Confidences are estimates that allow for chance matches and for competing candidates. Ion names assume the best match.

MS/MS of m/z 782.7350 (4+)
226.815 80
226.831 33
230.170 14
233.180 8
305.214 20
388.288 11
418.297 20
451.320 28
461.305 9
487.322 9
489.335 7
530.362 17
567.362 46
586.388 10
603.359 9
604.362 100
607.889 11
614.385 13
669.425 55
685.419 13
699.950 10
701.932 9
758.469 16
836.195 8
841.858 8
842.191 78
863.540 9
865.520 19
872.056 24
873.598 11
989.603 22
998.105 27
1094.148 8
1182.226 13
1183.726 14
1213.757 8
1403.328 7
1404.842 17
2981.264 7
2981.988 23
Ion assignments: intact tag = 305.214, b1 = 418.297, y1 = 451.320, b2 = 489.335, int(PK(tmtpro)) = 530.362, b5^2 = 567.362, b3 = 604.362, y5^2 = 607.889, y2 = 614.385, y3 = 685.419, y7^2 = 699.950, b8^2 = 701.932, b9^2 = 758.469, y15^3 = 842.191, y10^2 = 863.540, b11^2 = 865.520, y13-NH3^2 = 989.603, y13^2 = 998.105
Plausible peptides:
#1 (tmtpro)-LADPK(tmtpro)PTALVDLAK(tmtpro)PAYK(tmtpro), probability 99%
Modifications: a TMTpro tag on the N-terminus, a TMTpro tag on K5, a TMTpro tag on K14 and a TMTpro tag on K18
Molecular formula: C121[13C]28H247N25[15N]8O37
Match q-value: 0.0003
Protein: Putative lipoprotein (Bd0296, Q6MR05)
Organism: Bdellovibrio bacteriovorus
Precursor neutral mass: 3126.911 Da
Residues whose order the peaks leave open: P4-K5, P6-A8, V10-D11, L12-A13, K14-P15

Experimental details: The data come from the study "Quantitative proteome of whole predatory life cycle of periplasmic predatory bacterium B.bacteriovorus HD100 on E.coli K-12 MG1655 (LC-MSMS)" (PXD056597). The specimen is from Bdellovibrio bacteriovorus HD100. The protease here was trypsin. The peptides were measured on Orbitrap Fusion Lumos.